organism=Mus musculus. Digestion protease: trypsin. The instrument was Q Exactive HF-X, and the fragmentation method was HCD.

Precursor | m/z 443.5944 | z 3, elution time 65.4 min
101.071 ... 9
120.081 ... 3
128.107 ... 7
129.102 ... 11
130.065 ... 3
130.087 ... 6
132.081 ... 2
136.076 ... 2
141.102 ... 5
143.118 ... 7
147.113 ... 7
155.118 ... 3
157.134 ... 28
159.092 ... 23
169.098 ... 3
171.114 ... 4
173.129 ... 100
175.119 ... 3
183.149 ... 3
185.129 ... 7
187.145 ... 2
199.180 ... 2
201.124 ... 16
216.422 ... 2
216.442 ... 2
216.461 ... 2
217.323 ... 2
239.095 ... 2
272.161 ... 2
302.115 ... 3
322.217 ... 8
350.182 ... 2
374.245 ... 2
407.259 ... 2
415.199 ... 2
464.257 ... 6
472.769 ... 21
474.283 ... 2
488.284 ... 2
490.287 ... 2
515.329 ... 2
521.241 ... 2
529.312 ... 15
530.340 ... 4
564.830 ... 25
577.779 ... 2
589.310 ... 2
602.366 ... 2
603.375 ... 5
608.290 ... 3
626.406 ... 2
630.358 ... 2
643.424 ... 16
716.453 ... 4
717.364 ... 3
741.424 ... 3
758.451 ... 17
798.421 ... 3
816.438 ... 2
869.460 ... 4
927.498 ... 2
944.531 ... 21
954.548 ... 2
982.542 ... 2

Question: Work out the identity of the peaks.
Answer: {"147.113": "y1 +K", "530.340": "y4 +RNL", "643.424": "y5 +L", "322.217": "y5(2+)", "758.451": "y6 +D", "944.531": "y7 +W", "472.769": "y7(2+)", "529.312": "y8(2+) +L", "564.830": "y9(2+) +A", "201.124": "b2 +TV", "272.161": "b3 +A", "129.102": "y1-18", "130.087": "y1-17", "741.424": "y6-17", "927.498": "y7-17", "464.257": "y7-17(2+)", "173.129": "a2", "143.118": "int VA-28", "157.134": "int AL-28", "171.114": "int VA", "185.129": "int AL", "302.115": "int WD", "415.199": "int LWD", "159.092": "immonium W"}

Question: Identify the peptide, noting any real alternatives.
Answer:
1. TVALWDLRNLK, 99%

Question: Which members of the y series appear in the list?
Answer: y1, y4, y5, y6, y7, y8 and y9.